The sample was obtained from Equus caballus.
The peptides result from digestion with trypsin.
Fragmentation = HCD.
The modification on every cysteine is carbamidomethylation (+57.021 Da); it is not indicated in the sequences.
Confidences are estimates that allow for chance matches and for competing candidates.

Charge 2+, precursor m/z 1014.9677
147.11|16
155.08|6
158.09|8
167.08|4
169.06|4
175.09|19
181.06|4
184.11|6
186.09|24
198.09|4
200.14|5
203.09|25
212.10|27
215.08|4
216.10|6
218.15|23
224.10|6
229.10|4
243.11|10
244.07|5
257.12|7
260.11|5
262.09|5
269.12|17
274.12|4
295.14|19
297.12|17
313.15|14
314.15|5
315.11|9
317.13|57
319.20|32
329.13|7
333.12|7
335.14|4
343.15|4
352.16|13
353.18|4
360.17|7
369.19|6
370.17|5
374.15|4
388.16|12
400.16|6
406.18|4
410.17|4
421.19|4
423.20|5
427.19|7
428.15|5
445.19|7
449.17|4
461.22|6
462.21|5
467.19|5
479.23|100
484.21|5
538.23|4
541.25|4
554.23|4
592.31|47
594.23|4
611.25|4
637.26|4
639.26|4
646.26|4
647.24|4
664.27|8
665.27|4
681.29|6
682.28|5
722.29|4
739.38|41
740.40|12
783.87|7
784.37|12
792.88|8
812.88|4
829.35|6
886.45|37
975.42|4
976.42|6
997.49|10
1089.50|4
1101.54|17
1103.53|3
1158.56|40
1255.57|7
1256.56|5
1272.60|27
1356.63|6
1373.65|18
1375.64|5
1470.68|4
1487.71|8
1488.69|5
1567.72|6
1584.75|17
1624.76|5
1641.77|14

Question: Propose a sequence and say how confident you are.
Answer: MANAGPNTNGSQFFICTAK, probability 99%

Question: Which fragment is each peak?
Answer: 147.11 [y1] | 155.08 [int. GP] | 158.09 [int. AN-CO] | 175.09 [a2] | 184.11 [int. PN-CO] | 186.09 [int. AN] | 198.09 [int. NT-H2O] | 200.14 [y2-H2O] | 203.09 [b2] | 212.10 [int. PN] | 216.10 [int. NT] | 218.15 [y2] | 243.11 [int. NAG] | 244.07 [int. CT-H2O] | 257.12 [int. ANA] | 262.09 [int. CT] | 269.12 [int. GPN] | 274.12 [int. IC] | 295.14 [int. PNT-H2O] | 313.15 [int. PNT] | 314.15 [int. ANAG] | 315.11 [int. CTA-H2O] | 317.13 [b3] | 319.20 [y3] | 333.12 [int. CTA] | 360.17 [a4] | 370.17 [int. GPNT] | 388.16 [b4] | 421.19 [int. FIC] | 423.20 [int. QFF] | 427.19 [int. PNTN] | 445.19 [b5] | 461.22 [y4-H2O] | 462.21 [y4-NH3] | 479.23 [y4] | 484.21 [int. PNTNG] | 592.31 [y5] | 639.26 [b7-NH3] | 739.38 [y6] | 783.87 [y14-H2O++] | 784.37 [y14-NH3++] | 792.88 [y14++] | 812.88 [y15-NH3++] | 886.45 [y7] | 997.49 [y8-NH3] | 1101.54 [y9] | 1158.56 [y10] | 1255.57 [y11-NH3] | 1272.60 [y11] | 1356.63 [y12-NH3] | 1373.65 [y12] | 1470.68 [y13-NH3] | 1567.72 [y14-NH3] | 1584.75 [y14] | 1641.77 [y15]

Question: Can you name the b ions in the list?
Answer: b2, b3, b4 and b5.

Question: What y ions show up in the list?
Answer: y1, y2, y3, y4, y5, y6, y7, y9, y10, y11, y12, y14 and y15.

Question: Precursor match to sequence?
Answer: Taking 1014.9669 as the calculated m/z, the error equals +0.7 ppm.

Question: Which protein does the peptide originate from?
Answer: Peptidyl-prolyl cis-trans isomerase (PPIA, F6X6A6), residues 100 to 118.